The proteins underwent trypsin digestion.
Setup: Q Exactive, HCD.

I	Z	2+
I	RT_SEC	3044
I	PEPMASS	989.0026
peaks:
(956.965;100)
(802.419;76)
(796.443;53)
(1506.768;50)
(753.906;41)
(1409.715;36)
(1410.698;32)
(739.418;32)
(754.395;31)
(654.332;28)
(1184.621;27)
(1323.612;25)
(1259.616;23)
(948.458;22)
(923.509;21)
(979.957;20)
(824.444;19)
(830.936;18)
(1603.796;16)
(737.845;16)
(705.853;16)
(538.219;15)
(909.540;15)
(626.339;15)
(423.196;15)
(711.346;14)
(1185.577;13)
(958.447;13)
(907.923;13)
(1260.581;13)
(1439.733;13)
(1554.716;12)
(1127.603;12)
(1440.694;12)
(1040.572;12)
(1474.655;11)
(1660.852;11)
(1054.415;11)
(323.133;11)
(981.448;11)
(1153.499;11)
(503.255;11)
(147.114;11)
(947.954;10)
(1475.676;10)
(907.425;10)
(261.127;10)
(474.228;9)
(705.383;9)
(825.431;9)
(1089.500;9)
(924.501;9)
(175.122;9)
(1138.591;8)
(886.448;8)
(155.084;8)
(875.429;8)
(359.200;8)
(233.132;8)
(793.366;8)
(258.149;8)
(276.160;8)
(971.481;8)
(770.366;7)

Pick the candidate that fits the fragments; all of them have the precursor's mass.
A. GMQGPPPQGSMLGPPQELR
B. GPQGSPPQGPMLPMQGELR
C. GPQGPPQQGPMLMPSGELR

Chosen: A (GMQGPPPQGSMLGPPQELR). b and y ions matched: 13 for A, 2 for B and 2 for C.

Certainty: 99%
Labelled peaks:
y(15)^2	802.419
y(7)	796.443
y(14)	1506.768
y(14)^2	753.906
y(13)	1409.715
y(6)	739.418
y(11)	1184.621
y(16)^2	830.936
y(15)	1603.796
y(8)	909.540
y(10)	1127.603
y(9)	1040.572
y(16)	1660.852
y(13)^2	705.383
y(1)	175.122
y(17)-NH3^2	886.448
b(8)	793.366